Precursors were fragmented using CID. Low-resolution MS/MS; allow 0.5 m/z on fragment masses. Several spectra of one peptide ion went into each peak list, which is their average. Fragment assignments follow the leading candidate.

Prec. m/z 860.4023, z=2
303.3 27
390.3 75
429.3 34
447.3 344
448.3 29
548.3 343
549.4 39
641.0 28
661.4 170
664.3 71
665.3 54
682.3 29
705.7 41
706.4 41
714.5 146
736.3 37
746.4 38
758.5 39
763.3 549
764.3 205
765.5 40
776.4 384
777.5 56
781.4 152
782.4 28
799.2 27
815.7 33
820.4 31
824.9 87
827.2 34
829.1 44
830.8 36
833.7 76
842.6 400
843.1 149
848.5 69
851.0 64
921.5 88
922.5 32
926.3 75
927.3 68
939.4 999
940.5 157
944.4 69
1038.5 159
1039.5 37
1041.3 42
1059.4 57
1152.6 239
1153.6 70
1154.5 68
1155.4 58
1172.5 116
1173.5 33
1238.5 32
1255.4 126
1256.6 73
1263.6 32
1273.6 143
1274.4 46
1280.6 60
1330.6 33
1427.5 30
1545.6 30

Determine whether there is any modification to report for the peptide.
No reportable modification.

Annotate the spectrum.
y2 at 303.3, y3 at 390.3, y4 at 447.3, y5 at 548.3, y6 at 661.4, y7 at 776.4, y8 at 939.4, y9 at 1038.5, y10 at 1152.6, y11 at 1280.6, y11++ at 641.0, y12++ at 714.5, b5 at 682.3, b6 at 781.4, b7 at 944.4, b8 at 1059.4, b9 at 1172.5, b10 at 1273.6, b11 at 1330.6, b13 at 1545.6, y4-H2O at 429.3, y7-H2O at 758.5, y8-H2O at 921.5, y11-NH3 at 1263.6, b5-H2O at 664.3, b6-H2O at 763.3, y4 iso1 at 448.3, y5 iso1 at 549.4, y7 iso1 at 777.5, b6 iso1 at 782.4, y8 iso1 at 940.5, y9 iso1 at 1039.5, y10 iso1 at 1153.6, b9 iso1 at 1173.5, b10 iso1 at 1274.4

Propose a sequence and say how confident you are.
EYFQNVYDLTGSQR [near certain]